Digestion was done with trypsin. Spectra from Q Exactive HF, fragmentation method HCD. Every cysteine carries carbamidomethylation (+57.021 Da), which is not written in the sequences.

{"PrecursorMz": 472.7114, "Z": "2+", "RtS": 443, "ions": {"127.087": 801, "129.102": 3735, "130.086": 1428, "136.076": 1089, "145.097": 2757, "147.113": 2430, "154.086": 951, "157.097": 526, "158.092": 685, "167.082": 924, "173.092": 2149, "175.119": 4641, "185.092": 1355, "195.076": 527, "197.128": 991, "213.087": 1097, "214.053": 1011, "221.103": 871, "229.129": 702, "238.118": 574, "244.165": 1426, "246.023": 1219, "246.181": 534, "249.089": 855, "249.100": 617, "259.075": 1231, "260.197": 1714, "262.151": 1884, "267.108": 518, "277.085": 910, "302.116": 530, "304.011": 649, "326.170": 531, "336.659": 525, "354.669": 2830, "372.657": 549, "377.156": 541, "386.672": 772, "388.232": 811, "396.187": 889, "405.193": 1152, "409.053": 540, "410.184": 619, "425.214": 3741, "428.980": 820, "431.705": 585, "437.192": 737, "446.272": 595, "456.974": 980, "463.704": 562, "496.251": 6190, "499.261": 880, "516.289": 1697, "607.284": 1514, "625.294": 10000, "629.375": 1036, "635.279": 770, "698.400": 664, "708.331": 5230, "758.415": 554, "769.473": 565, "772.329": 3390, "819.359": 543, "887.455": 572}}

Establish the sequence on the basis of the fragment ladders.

The 2+ precursor ion, m/z 472.7114, has neutral mass 943.408 Da.

y series read C-terminus first; origin at water plus a proton (19.018):
y1 175.119: +156.101 = R
y2 262.151: +87.032 = S
y3 425.214: +163.063 = Y
y4 496.251: +71.037 = A
y5 625.294: +129.043 = E
y6 772.329: +147.035 = M(+15.99)
What is left from the last y ion to MH+: 172.09 = possibly A + T (order not shown)

The steps fix [gap 172.09]M(+15.99)EAYSR, where a mass stands for residues that they leave open.

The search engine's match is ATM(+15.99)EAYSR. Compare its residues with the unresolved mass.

172.09 Da is AT, whose residues add up to 172.085.
The whole peptide comes to 943.407 Da, against 943.408 measured.

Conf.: near certain
Fragment matches:
| m/z | ion |
|---|---|
| 175.119 | y1 |
| 262.151 | y2 |
| 425.214 | y3 |
| 496.251 | y4 |
| 625.294 | y5 |
| 772.329 | y6 |
| 386.672 | y6^2+ |
| 437.192 | y7^2+ |
| 173.092 | b2 |
| 158.092 | y1-NH3 |
| 607.284 | y5-H2O |
| 708.331 | y6-CH4SO |
| 354.669 | y6-CH4SO^2+ |
| 405.193 | y7-CH4SO^2+ |
| 302.116 | b3-H2O |
| 145.097 | a2 |
| 463.704 | prec-H2O^2+ |
| 249.089 | int TM(+15.99) |
| 259.075 | int M(+15.99)E-H2O |
| 277.085 | int M(+15.99)E |
| 136.076 | imm Y |
Probably co-isolated: EHQHEEIQNVR [z=3] - b2 267.108, y3 388.232, y4 516.289, y5 629.375, y6 758.415, y7 887.455